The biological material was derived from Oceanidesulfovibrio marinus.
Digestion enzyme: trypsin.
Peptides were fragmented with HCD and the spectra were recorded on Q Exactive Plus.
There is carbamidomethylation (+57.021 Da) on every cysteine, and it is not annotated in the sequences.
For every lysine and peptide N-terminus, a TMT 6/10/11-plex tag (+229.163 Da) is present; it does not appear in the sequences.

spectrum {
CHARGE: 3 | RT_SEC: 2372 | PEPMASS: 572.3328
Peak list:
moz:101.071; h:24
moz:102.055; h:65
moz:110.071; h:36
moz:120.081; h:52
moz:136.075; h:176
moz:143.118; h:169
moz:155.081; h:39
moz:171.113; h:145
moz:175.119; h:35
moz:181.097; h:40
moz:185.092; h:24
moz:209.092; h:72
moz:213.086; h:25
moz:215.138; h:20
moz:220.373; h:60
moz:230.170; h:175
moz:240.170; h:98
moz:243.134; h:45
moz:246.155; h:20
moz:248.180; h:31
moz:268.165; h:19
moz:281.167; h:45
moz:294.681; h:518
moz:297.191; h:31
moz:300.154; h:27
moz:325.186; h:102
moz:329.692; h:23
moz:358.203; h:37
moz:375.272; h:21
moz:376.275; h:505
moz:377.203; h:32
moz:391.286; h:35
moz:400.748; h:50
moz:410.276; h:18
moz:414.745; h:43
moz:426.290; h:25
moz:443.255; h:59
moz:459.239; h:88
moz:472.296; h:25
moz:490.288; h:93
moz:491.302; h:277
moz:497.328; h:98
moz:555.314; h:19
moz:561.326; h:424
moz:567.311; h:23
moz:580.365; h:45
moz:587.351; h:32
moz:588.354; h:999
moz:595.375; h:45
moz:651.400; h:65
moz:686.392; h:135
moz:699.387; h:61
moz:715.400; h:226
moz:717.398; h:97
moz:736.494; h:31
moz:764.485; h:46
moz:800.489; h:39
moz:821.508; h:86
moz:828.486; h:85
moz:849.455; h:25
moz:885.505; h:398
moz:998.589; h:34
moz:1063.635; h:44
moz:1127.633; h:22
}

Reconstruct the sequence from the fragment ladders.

The 3+ precursor at m/z 572.3328 corresponds to a neutral mass of 1713.977 Da.

With water plus a proton (19.018) as the starting point, the y ladder from the C-terminus reads:
y1 376.275: +357.257 = K(+229.16)
y2 491.302: +115.027 = D
y3 588.354: +97.052 = P
y4 717.398: +129.044 = E
Mass difference, last y ion to MH+: 997.59 = unidentified residues

Starting from a proton (1.007), the b series reads from the N-terminus:
b1 377.203: +376.196 = M(+15.99) with the terminal +229.16
b2 490.288: +113.085 = L/I
b3 561.326: +71.038 = A
b5 715.400: +154.074 = a gap that fits G + P (order open)
b6 828.486: +113.086 = L/I
b7 885.505: +57.019 = G
b8 998.589: +113.084 = L/I
b9 1127.633: +129.044 = E
Mass difference, last b ion to MH+ minus H2O: 569.34 = unidentified residues

These singly charged ions give only part of the sequence: M[+15.9949]LA<gap 154.074>LGLEPDK. Read L as L or I.

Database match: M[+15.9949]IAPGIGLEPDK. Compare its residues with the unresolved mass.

PG accounts for the 154.074 gap (calc. 154.074).
Total: 1713.974 Da calculated, 1713.977 Da from the precursor.

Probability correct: 99%
Assigned peaks:
- imm(E), 102.055
- int. GI-CO, 143.118
- int. PG, 155.081
- int. GI, 171.113
- int. PD-CO, 185.092
- int. PD, 213.086
- int. LE-CO, 215.138
- intact tag, 230.170
- int. LE, 243.134
- y(2)^2+, 246.155
- int. PGI, 268.165
- y(3)^2+, 294.681
- int. GLE, 300.154
- int. PGIG, 325.186
- y(1), 376.275
- b(1), 377.203
- b(2)-CH4SO, 426.290
- b(2), 490.288
- y(2), 491.302
- b(3)-CH4SO, 497.328
- b(3), 561.326
- int. PGIGLE, 567.311
- y(3), 588.354
- b(5)-CH4SO, 651.400
- y(4)-H2O, 699.387
- b(5), 715.400
- y(4), 717.398
- b(6)-CH4SO, 764.485
- a(6), 800.489
- b(7)-CH4SO, 821.508
- b(6), 828.486
- b(7), 885.505
- b(8), 998.589
- b(9)-CH4SO, 1063.635
- b(9), 1127.633